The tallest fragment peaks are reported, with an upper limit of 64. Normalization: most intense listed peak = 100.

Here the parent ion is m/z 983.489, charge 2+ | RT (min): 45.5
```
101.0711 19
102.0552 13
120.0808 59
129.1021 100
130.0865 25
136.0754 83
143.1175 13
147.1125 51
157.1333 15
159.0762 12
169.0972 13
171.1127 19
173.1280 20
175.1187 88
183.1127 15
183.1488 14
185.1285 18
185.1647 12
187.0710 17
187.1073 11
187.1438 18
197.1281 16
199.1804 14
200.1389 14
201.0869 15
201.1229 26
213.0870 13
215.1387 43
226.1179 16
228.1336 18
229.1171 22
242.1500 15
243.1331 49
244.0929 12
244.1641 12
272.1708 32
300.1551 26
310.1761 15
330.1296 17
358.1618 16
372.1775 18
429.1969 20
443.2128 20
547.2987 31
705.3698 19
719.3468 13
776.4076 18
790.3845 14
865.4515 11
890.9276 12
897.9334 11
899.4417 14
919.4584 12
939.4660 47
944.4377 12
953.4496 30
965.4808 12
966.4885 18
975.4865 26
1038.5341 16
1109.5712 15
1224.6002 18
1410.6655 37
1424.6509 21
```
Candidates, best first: {"IEEALGEDAVYAGASAFPR": 0.90}
Calculated mass: 1964.9480 Da; Bond coverage: 12 of 18; Neutral mass: 1964.963 Da
Explained peaks: 175.12 y1 | 136.08 imm Y | 120.08 imm F | 243.13 b2 | 939.47 y9 | 215.14 a2 | 1410.67 y14 | 272.17 y2 | 300.16 internal LGE | 443.21 b4 | 705.37 y7 | 776.41 y8 | 1224.60 y12 | 372.18 b3 | 330.13 internal EEA | 1038.53 y10 | 1109.57 y11 | 242.15 internal ALG | 102.06 imm E

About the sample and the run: Sample conditions: organism: Homo sapiens; material: dental calculus; extract: EDTA demineralization, FASP tryptic digest. The protease here was trypsin. Spectra from Q Exactive HF.